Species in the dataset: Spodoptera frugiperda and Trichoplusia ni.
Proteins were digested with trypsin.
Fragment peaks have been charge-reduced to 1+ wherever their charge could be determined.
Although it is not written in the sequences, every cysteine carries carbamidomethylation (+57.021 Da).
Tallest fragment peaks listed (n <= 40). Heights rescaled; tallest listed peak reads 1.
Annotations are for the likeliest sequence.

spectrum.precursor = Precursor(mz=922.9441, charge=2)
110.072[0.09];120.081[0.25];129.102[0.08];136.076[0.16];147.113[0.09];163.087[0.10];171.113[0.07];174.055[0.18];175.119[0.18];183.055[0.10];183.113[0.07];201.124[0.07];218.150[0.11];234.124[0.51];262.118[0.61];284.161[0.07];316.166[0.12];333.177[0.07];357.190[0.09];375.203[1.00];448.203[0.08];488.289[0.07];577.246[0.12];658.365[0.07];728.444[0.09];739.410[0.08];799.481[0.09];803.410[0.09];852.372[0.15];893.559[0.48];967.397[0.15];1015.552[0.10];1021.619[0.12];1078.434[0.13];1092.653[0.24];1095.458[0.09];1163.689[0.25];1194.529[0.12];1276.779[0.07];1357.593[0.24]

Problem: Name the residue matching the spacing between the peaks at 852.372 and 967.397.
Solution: The spacing of 115.025 matches aspartate (D), whose residue mass is 115.027.

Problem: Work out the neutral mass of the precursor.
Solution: 1843.874 Da [(m/z − 1.00728) × 2].

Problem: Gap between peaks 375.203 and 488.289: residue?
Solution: The gap amounts to 113.086; the matching residue is leucine or isoleucine (L/I) at residue mass 113.084.

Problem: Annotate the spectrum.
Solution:
147.113  y(1)+ +K
218.150  y(2)+ +A
333.177  y(3)+ +D
448.203  y(4)+ +D
577.246  y(5)+ +E
852.372  y(7)+ +FQ
967.397  y(8)+ +D
1095.458  y(9)+ +Q
1194.529  y(10)+ +V
1357.593  y(11)+ +Y
262.118  b(2)+ +NF
375.203  b(3)+ +L
488.289  b(4)+ +I
129.102  y(1)-H2O+
201.124  y(2)-NH3+
1078.434  y(9)-NH3+
357.190  b(3)-H2O+
234.124  a(2)+
120.081  imm F
136.076  imm Y

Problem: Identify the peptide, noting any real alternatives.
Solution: NFLIYVQDFQEDDAK
Match probability: 0.90

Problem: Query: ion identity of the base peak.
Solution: The peak at m/z 375.203 is b(3)+: the first 3 residues (NFL), charge 1+.

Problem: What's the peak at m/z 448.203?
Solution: m/z 448.203 = y(4)+; the last 4 residues (DDAK), charge 1+.